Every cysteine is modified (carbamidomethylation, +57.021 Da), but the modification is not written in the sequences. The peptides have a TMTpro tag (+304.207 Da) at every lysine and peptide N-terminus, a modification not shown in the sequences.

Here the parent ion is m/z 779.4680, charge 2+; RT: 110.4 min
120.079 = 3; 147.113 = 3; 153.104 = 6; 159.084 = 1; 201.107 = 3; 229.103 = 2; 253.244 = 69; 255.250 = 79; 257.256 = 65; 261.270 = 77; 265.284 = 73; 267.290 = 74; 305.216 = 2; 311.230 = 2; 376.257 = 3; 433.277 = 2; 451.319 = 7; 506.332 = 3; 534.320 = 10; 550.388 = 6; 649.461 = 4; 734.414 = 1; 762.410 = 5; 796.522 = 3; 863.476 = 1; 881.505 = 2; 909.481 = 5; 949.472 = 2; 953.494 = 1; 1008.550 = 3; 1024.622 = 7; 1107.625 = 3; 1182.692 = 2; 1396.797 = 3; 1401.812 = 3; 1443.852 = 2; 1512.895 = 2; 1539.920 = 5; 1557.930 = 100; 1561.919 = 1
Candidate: AGTPMFVVK - 90%
Chemical formula: C60[13C]14H122N12[15N]4O17S
Calculated mass: 1556.9246 Da
Precursor mass error: -2.0 ppm
Matched intensity: 26%
Bonds covered: 7 of 8
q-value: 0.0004
Measured neutral mass: 1556.921 Da
Specificity: one end was not made by the enzyme
Residues whose order the peaks leave open: P4-M5
Annotated peaks: 120.08 (F immonium) | 305.22 (cleaved tag) | 376.26 (b1) | 433.28 (b2) | 451.32 (y1) | 506.33 (a3) | 534.32 (b3) | 550.39 (y2) | 649.46 (y3) | 734.41 (a5) | 762.41 (b5) | 796.52 (y4) | 909.48 (b6) | 1008.55 (b7) | 1024.62 (y6) | 1107.63 (b8) | 1182.69 (y8) | 1557.93 (precursor)

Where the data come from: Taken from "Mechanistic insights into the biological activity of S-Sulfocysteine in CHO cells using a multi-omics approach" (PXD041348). Source organism: Cricetulus griseus. Sample conditions: run type: fraction series; strain: CHO-K1 GS; material: cells; extract: tryptic peptides, high pH reversed-phase fraction; fraction: fraction 4. Digest: trypsin. Tandem mass spectra were obtained on timsTOF Pro.